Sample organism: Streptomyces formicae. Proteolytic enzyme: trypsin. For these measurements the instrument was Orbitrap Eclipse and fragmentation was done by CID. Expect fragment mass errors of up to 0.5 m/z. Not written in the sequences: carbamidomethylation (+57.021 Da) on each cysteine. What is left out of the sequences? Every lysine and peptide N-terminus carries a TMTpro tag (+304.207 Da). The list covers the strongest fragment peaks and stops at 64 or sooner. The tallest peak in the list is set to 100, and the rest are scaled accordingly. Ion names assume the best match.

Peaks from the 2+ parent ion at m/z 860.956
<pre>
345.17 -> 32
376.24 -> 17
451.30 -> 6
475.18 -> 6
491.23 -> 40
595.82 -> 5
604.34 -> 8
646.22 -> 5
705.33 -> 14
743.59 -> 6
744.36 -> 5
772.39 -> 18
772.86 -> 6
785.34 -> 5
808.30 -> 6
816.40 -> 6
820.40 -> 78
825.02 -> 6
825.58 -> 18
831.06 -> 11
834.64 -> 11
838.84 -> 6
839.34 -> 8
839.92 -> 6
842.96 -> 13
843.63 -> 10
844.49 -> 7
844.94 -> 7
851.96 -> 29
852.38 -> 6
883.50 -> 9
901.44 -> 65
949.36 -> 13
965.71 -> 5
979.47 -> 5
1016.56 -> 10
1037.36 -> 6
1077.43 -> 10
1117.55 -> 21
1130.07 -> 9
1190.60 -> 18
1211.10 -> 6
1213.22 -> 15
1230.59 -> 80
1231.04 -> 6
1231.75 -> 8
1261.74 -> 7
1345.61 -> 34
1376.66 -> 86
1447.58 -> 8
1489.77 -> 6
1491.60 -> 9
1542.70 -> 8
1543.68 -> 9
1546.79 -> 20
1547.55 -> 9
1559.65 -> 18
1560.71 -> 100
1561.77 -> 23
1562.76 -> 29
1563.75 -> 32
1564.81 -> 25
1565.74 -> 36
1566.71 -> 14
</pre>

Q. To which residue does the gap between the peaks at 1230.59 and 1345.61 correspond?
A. The match is aspartate (D): gap 115.02, residue mass 115.03.

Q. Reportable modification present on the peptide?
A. Negative.

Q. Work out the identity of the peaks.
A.
345.17	y_3
772.39	y_7
901.44	y_8
451.30	y_8^2+
1016.56	y_9
1117.55	y_10
1230.59	y_11
1345.61	y_12
376.24	b_1
491.23	b_2
604.34	b_3
705.33	b_4
820.40	b_5
949.36	b_6
1077.43	b_7
1190.60	b_8
1261.74	b_9
1376.66	b_10
1447.58	b_11
1546.79	b_12
883.50	y_8-H2O
851.96	precursor-H2O^2+

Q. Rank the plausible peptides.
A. ADLTDEQIADAVR - firm, 99%

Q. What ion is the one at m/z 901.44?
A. m/z 901.44: y_8, the last 8 residues (EQIADAVR), charge 1+.